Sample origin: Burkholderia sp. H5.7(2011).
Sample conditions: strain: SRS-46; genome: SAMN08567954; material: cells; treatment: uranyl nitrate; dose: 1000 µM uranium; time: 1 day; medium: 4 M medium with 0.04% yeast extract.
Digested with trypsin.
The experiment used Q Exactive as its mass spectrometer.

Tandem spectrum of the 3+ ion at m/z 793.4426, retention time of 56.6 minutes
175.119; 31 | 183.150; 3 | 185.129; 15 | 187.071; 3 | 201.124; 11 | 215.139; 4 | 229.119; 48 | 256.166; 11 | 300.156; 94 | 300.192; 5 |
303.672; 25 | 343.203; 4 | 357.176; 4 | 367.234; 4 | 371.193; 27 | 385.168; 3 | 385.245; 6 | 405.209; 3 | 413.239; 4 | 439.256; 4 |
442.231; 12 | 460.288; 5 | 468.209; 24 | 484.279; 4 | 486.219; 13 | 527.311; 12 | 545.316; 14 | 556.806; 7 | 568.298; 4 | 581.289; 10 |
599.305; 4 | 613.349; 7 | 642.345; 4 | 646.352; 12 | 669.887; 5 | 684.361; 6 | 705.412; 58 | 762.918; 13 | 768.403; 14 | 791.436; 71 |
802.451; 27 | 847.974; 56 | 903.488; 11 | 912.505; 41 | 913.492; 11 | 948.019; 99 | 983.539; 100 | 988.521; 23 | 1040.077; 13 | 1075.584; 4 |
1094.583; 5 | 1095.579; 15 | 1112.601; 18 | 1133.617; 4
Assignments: 175.119 = y1 +R; 545.316 = y4 +VRD; 1112.601 = y9; 556.806 = y9²⁺; 613.349 = y10²⁺ +L; 669.887 = y11²⁺ +L; 705.412 = y12²⁺ +A; 762.918 = y13²⁺ +D; 791.436 = y14²⁺ +G; 847.974 = y15²⁺ +L; 912.505 = y16²⁺ +E; 948.019 = y17²⁺ +A; 983.539 = y18²⁺ +A; 1040.077 = y19²⁺ +L; 1075.584 = y20²⁺ +A; 229.119 = b2 +LD; 300.156 = b3 +A; 413.239 = b4 +L; 484.279 = b5 +A; 684.361 = b7 +AE; 527.311 = y4-H2O; 642.345 = y5-H2O; 1094.583 = y9-H2O; 1095.579 = y9-NH3; 903.488 = y16-H2O²⁺; 201.124 = a2; 385.245 = a4; 185.129 = int(AL); 187.071 = int(DA); 256.166 = int(ALA); 357.176 = int(LGDA); 371.193 = int(DALA); 568.298 = int(PLELD)
ID: LDALAAELGDALLPLELDVRDR [firm]
Calculated mass: 2377.2853 Da
Precursor error: +8.7 ppm
Bond coverage: 14 of 21
Order not fixed by the main ion series: L1-D2, P14-D18, V19-D21